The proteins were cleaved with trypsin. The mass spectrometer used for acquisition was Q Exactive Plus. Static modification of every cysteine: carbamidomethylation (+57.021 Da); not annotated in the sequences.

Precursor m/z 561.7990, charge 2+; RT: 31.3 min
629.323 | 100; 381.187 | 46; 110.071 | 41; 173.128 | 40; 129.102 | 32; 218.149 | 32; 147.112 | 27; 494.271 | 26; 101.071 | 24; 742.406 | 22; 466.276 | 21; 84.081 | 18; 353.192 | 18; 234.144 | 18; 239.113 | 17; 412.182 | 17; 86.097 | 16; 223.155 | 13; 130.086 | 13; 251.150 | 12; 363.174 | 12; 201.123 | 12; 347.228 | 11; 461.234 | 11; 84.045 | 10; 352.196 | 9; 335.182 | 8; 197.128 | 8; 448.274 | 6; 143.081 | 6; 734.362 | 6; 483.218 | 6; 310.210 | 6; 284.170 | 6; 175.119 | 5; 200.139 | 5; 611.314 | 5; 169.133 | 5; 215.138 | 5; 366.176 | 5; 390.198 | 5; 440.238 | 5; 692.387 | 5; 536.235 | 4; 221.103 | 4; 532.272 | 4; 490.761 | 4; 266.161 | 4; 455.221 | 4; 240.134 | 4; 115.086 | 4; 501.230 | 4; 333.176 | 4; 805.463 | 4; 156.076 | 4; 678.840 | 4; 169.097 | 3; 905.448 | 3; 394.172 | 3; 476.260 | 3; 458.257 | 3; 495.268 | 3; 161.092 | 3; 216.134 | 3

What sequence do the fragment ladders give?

The neutral mass calculated from the precursor m/z 561.7990 and charge 2+ is 1121.583 Da.

y series | from C-terminus | start H2O + H+ (19.018):
y1 147.112: +128.094 = K
y2 218.149: +71.037 = A
y3 333.176: +115.027 = D
y4 390.198: +57.022 = G
y5 461.234: +71.036 = A
y6 532.272: +71.038 = A
y7 629.323: +97.051 = P
y8 742.406: +113.083 = L/I
The gap from the last y ion to the whole peptide (MH+) is 380.18, which corresponds to residues not identified by this step

The b series is read from the N-terminus and starts from a proton (1.007):
b2 143.081: +142.074 = tentatively A + A
b4 381.187: +238.106 = a gap that fits H + T (order open)
b5 494.271: +113.084 = L/I
b(n) 905.448: +411.177 = residues not identified by this step
Delta (MH+ - H2O - last b): 199.13 = a gap that fits A + K (order open)

Putting the steps together: <gap 142.074><gap 238.106>LPAAGDAK. This is not a full sequence. L stands for leucine or isoleucine, which have the same mass.

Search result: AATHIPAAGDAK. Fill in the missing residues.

142.074 Da is AA, whose residues add up to 142.074.
238.106 Da is TH, whose residues add up to 238.107.
The whole peptide comes to 1121.583 Da, against 1121.583 measured.

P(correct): 0.99
Fragment matches:
m/z 84.081: imm(K-NH3)
m/z 86.097: imm(L/I)
m/z 110.071: imm(H)
m/z 115.086: a2
m/z 129.102: y1-H2O
m/z 130.086: y1-NH3
m/z 143.081: b2
m/z 147.112: y1
m/z 169.097: int PA
m/z 200.139: y2-H2O
m/z 201.123: y2-NH3
m/z 216.134: a3
m/z 218.149: y2
m/z 221.103: int TH-H2O
m/z 223.155: int HI-CO
m/z 239.113: int TH
m/z 240.134: int PAA
m/z 251.150: int HI
m/z 333.176: y3
m/z 352.196: int THI
m/z 353.192: a4
m/z 363.174: b4-H2O
m/z 381.187: b4
m/z 390.198: y4
m/z 412.182: int PAAGD
m/z 440.238: y9++
m/z 461.234: y5
m/z 466.276: a5
m/z 476.260: b5-H2O
m/z 483.218: int PAAGDA
m/z 490.761: y10++
m/z 494.271: b5
m/z 532.272: y6
m/z 611.314: y7-H2O
m/z 629.323: y7
m/z 742.406: y8
m/z 905.448: b10